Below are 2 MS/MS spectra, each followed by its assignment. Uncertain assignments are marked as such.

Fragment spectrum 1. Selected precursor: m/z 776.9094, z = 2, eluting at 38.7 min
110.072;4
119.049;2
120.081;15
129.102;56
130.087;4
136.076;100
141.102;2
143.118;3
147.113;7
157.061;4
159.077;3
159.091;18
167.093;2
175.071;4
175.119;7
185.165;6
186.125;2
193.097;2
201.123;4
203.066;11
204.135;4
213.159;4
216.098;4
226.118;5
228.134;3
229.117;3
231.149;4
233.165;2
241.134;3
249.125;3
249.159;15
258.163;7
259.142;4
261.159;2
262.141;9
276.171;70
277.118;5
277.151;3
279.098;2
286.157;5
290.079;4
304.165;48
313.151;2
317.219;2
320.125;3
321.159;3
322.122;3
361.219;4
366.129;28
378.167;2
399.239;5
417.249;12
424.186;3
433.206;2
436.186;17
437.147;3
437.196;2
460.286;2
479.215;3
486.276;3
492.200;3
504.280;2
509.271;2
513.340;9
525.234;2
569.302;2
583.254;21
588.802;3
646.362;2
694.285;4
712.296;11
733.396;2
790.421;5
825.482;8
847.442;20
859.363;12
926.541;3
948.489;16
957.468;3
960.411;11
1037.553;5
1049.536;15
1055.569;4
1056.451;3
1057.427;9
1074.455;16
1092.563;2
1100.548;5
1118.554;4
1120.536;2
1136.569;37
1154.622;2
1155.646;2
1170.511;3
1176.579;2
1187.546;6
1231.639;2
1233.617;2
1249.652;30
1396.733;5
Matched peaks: y1 +R at 175.119, y3 +VS at 361.219, y4 +V at 460.286, y5 +W at 646.362, y6 +S at 733.396, y7 +G at 790.421, y8 +G at 847.442, y9 +T at 948.489, y10 +T at 1049.536, y11 +S at 1136.569, y12 +L at 1249.652, y13 +F at 1396.733, b2 +(cam)-VF at 304.165, b3 +L at 417.249, b4 +S at 504.280, y11-H2O at 1118.554, y12-H2O at 1231.639, b2-H2O at 286.157, b3-H2O at 399.239, b4-H2O at 486.276, a1 at 129.102, a2 at 276.171, TG internal at 159.077, LS internal at 201.123, TGG internal at 216.098, FL-CO internal at 233.165, FL internal at 261.159, Imm-F at 120.081, Imm-W at 159.091
Rank 1: (cam)-VFLSTTGGSWVVSR (0.80) or something unlisted (0.20)

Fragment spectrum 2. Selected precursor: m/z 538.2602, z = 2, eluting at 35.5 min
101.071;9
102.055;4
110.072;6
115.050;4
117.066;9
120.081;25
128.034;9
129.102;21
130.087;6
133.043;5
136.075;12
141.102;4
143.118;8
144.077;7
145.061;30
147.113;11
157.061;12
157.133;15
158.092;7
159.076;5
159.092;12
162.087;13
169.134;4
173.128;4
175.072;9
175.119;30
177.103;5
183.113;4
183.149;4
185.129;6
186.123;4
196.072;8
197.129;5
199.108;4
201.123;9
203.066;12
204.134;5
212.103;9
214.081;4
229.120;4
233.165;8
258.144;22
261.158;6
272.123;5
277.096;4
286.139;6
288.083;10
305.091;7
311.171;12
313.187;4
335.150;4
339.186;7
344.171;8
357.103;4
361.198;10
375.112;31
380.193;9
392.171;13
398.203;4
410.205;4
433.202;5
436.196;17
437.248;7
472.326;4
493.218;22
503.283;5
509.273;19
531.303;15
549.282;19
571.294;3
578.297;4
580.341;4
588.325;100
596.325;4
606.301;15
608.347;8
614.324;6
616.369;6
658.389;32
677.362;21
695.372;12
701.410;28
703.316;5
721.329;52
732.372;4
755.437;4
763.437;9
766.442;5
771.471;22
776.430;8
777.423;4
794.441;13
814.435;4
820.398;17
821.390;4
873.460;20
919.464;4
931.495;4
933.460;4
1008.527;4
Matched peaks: y1 +R at 175.119, y2 +W at 361.198, y4 +GL at 531.303, y5 +G at 588.325, y6 +L at 701.410, y7 +D(cam) at 873.460, b2 +SD at 203.066, b3 +D(cam) at 375.112, y1-NH3 at 158.092, y2-NH3 at 344.171, y5-NH3 at 571.294, b3-H2O at 357.103, a2 at 175.072, Imm-W at 159.092
Rank 1: SDD(cam)LGGLWR (0.90)
Theoretical neutral mass: 1074.5094 Da
Species: Equus caballus

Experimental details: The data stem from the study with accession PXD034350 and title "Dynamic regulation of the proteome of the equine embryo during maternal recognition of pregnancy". The sample analysed here came from Equus caballus. The study examines how the proteome and transcriptome of the equine embryo change during maternal recognition of pregnancy. Embryos were collected by uterine flushing from mares on days 10 to 13 after ovulation, and proteins were compared mainly between small (≤5 mm) and large (≥7 mm) embryos. Sample conditions: material: embryo (conceptus). Enzyme: trypsin. Recorded with HCD fragmentation (instrument: Q Exactive HF).